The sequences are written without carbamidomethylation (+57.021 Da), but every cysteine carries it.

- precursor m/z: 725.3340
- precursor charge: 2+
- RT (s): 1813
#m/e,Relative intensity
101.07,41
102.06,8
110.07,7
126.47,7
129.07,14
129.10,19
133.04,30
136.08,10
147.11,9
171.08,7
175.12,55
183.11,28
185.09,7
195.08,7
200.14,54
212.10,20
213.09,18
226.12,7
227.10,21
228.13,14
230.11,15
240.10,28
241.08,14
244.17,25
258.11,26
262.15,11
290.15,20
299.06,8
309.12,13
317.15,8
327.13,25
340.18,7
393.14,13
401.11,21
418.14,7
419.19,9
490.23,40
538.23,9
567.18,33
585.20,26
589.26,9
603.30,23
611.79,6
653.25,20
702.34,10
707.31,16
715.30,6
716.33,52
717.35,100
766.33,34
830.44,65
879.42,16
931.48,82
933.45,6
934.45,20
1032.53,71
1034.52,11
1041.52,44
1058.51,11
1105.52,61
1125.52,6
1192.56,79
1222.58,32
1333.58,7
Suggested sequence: QECTTINIAEDR - 0.99
Modifications: only the fixed ones
Theoretical neutral mass: 1448.6566 Da
Intensity explained: 56%
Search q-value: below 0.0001
Source protein: Uncharacterized protein (SMACR_03701, A0A8S8ZWA8)
Protein positions: 76-87
Observed mass: 1448.653 Da
Fragment annotation:
717.35 → y6
931.48 → y8
1192.56 → y10
1032.53 → y9
830.44 → y7
175.12 → y1
200.14 → int(IN-CO)
716.33 → precursor-H2O 2+
101.07 → a1
490.23 → y4
133.04 → imm. C(cam)
240.10 → b2-H2O
258.11 → b2
603.30 → y5
401.11 → b3-NH3
290.15 → y2
230.11 → a2
228.13 → int(IN)
241.08 → b2-NH3
419.19 → y3
102.06 → imm. E
418.14 → b3

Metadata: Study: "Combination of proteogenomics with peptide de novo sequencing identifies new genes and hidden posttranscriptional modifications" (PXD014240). Taxonomy: Sordaria macrospora. Sample conditions: strain: R19027 (wild type); genotype: wild type; genome: PRJNA391581; material: mycelium; time: 7 days; medium: BMM liquid medium; method: trypsin digestion, pH 8. Digestion enzyme: trypsin.